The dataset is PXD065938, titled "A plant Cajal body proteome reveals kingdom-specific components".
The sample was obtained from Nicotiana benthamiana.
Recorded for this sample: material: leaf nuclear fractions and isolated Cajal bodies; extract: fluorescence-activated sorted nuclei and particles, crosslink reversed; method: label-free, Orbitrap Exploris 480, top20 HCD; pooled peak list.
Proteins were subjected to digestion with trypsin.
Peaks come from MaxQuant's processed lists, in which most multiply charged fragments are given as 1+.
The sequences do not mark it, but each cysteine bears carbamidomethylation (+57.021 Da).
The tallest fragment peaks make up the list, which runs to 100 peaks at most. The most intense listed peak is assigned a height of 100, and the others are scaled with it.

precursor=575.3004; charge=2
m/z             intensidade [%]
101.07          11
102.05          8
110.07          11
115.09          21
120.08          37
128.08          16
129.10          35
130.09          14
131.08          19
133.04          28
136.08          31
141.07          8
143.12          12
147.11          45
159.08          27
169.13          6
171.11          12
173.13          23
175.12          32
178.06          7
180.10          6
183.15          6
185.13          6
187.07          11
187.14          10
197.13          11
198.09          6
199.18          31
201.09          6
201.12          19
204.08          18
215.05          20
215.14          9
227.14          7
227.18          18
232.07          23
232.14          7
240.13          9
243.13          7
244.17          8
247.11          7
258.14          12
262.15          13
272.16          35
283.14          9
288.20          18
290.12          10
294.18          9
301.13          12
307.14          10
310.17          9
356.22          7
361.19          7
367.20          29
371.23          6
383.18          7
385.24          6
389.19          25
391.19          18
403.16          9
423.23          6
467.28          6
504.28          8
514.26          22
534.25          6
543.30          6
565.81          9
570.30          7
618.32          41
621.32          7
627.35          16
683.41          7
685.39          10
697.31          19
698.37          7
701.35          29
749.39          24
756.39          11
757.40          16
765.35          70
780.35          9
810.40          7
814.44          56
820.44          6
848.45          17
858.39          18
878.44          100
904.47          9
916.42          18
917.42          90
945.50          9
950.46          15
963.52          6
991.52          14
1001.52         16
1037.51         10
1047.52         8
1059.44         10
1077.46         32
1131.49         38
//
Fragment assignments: {"175.12": "y(1) +R", "262.15": "y(2) +S", "391.19": "y(3) +E", "504.28": "y(4) +L", "618.32": "y(5) +N", "765.35": "y(6) +M[+15.9949]", "383.18": "y(6)++", "878.44": "y(7) +L", "991.52": "y(8) +I", "159.08": "b(2) +SA", "272.16": "b(3) +I", "385.24": "b(4) +L", "701.35": "y(6)-CH4SO", "814.44": "y(7)-CH4SO", "141.07": "b(2)-H2O", "514.26": "b(5)-H2O", "131.08": "a(2)", "244.17": "a(3)", "543.30": "precursor-CH4SO++", "102.05": "imm(E)"}
Candidates:
1. SAILM[+15.9949]NLESR	near certain
Elemental formula: C47H84N14O17S
Monoisotopic mass: 1148.5860 Da
Mass error: +0.3 ppm
Explained intensity: 31%
Bond coverage: 8 of 9
Precursor neutral mass: 1148.586 Da
Residues whose order the peaks leave open: S1-A2